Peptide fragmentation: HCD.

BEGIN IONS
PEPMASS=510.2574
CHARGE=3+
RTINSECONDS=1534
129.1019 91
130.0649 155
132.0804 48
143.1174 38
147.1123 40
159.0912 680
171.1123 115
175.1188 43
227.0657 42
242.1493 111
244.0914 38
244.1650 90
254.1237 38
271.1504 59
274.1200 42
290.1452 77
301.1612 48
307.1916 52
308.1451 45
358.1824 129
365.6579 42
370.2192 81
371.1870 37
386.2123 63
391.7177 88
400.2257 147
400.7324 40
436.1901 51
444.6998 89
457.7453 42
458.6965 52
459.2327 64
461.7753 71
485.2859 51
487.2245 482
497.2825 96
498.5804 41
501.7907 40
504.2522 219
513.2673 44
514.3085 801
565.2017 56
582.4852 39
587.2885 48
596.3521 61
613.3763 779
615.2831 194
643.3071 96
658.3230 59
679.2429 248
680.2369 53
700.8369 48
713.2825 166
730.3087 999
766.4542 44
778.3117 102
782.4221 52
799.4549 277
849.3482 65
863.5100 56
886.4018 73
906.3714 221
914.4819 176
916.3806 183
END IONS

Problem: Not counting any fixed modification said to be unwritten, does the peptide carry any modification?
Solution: No, none to report.

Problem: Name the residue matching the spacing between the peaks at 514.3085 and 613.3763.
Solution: Here the gap is 99.0678, a match for valine (V) with its residue mass of 99.0684.

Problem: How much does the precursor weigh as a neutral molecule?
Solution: Taking the proton mass 1.00728 off the m/z and then multiplying by 3 gives 1527.750 Da.

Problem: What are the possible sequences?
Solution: RGSGEQDWVNRPK (very strong)

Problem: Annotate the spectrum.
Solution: 129.1019 = y(1)-H2O; 147.1123 = y(1); 159.0912 = imm W; 244.0914 = QD internal; 244.1650 = y(2); 271.1504 = NR internal; 301.1612 = b(3); 307.1916 = y(5)++; 308.1451 = b(6)++; 358.1824 = b(4); 365.6579 = b(7)++; 370.2192 = VNR internal; 391.7177 = y(6)-NH3++; 457.7453 = y(7)++; 458.6965 = b(8)++; 459.2327 = a(5); 487.2245 = b(5); 497.2825 = y(4)-NH3; 504.2522 = prec-H2O+++; 514.3085 = y(4); 587.2885 = a(6); 596.3521 = y(5)-NH3; 613.3763 = y(5); 615.2831 = b(6); 643.3071 = b(11)++; 658.3230 = y(11)++; 713.2825 = b(7)-NH3; 730.3087 = b(7); 782.4221 = y(6)-NH3; 799.4549 = y(6); 914.4819 = y(7); 916.3806 = b(8)

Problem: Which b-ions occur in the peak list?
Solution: b3, b4, b5, b6, b7, b8 and b11.

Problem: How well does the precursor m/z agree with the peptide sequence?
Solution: Computed m/z 510.2587, giving -2.5 ppm error.

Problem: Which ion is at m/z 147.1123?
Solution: m/z: 147.1123 | Ion: y(1) | Description: the last residue (K), charge 1+

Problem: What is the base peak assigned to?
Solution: At m/z 730.3087: b(7), corresponding to the first 7 residues (RGSGEQD), charge 1+.